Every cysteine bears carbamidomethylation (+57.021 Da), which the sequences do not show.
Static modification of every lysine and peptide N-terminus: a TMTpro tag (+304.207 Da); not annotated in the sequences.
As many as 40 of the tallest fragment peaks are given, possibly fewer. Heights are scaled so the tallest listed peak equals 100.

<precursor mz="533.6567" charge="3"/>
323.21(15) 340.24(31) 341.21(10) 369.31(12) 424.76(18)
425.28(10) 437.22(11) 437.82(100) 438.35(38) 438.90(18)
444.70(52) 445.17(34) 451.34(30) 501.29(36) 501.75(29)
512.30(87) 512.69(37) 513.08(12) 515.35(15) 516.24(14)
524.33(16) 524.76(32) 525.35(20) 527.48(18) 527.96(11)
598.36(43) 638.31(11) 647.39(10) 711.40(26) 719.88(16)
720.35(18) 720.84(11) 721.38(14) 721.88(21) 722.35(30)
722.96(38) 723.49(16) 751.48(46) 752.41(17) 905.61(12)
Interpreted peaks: 451.34 is y(1); 598.36 is y(2); 711.40 is y(3); 424.76 is y(4)^2; 638.31 is b(3); 751.48 is b(4); 444.70 is b(5)^2; 501.29 is b(6)^2; 527.96 is precursor-H2O^3; 752.41 is b(4) M+1
Candidate sequences:
1. SVFLHLM[+15.9949]K, probability 0.98
Chemical formula: C62[13C]14H125N13[15N]4O17S
Calculated monoisotopic mass: 1597.9511 Da
Precursor mass error: -1.8 ppm
Explained intensity: 28%
Cleavages seen: 5 of 7
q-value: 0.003
Organism: Homo sapiens
Measured neutral mass: 1597.948 Da
Order not fixed by the main ion series: S1-F3

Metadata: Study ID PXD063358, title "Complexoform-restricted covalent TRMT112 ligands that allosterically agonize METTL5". Source species: Homo sapiens. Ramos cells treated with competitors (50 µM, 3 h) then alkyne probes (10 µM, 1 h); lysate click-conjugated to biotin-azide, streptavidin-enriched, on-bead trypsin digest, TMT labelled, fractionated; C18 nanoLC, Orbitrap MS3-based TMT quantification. Sample conditions: strain: Ramos; material: cells; extract: streptavidin enrichment of probe-labelled proteins (protein-directed ABPP); method: TMT multiplex, MS3, Orbitrap; multiplexed conditions: DMSO or competitors FWG-1A, FWG-1B, FWG-2A, FWG-2B (50 µM, 3 h) followed by alkyne probes FWG-3A, FWG-3B, FWG-4A, FWG-4B (10 µM, 1 h); fraction: 01. The digestion used trypsin. Spectra were acquired by CID fragmentation. Fragments were measured at unit resolution, so match them within 0.5 m/z.